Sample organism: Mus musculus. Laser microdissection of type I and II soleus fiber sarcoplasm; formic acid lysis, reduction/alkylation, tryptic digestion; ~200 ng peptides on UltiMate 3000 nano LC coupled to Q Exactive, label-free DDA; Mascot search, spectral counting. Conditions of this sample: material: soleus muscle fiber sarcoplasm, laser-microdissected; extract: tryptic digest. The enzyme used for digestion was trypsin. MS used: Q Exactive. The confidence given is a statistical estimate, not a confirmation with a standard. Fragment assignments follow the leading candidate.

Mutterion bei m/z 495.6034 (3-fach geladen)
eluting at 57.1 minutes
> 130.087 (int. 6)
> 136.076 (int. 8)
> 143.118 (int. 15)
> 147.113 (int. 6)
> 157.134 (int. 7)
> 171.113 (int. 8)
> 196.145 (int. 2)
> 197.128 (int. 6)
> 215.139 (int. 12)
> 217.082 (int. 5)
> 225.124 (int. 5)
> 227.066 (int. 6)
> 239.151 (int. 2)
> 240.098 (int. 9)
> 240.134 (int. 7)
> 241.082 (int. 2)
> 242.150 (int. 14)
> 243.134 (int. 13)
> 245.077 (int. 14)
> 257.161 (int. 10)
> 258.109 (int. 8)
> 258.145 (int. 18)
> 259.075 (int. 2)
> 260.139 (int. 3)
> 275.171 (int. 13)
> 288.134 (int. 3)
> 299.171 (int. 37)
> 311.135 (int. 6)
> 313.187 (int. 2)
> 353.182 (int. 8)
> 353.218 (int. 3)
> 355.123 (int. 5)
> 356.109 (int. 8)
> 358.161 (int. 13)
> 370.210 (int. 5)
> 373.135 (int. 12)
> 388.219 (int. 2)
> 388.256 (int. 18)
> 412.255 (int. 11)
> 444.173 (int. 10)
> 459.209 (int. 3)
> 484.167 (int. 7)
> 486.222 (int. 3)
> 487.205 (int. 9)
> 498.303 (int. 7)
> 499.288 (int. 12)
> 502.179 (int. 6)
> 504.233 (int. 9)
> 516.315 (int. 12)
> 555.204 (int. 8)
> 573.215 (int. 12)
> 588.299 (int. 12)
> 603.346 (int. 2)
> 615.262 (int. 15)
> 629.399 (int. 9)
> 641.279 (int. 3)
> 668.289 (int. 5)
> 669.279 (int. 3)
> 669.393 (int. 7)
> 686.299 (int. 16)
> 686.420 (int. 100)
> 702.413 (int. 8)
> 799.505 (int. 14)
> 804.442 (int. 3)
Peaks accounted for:
y1 +K 147.11
y2 +Q 275.17
y3 +L 388.26
y4 +Q 516.32
y5 +I 629.40
y6 +G 686.42
y7 +I 799.51
b2 +IE 243.13
b3 +D 358.16
b4 +E 487.21
b5 +Q 615.26
b6 +A 686.30
y1-NH3 130.09
y2-H2O 257.16
y2-NH3 258.15
y4-H2O 498.30
y4-NH3 499.29
y6-NH3 669.39
b2-H2O 225.12
b6-H2O 668.29
b6-NH3 669.28
a2 215.14
a4 459.21
internal IG-CO 143.12
internal IG 171.11
internal ED-CO 217.08
internal ED-H2O 227.07
internal EQ-H2O 240.10
internal IQ 242.15
internal ED 245.08
internal EQ 258.11
internal GIQ 299.17
internal QAI 313.19
internal DEQ-H2O 355.12
internal QLQ 370.21
internal DEQ 373.14
internal IGIQ 412.26
internal DEQA 444.17
internal EDEQ 502.18
Interpretation: IEDEQAIGIQLQK
Estimated confidence: secure, 99%
Runners-up: n/a
Formula: C64H109N17O23
Mass error: +0.1 ppm
Cleavages seen: 11 of 12
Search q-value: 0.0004
Protein: Myosin-2 (Myh2, G3UW82)
Position in protein: 1101-1113
Neutral mass: 1483.788 Da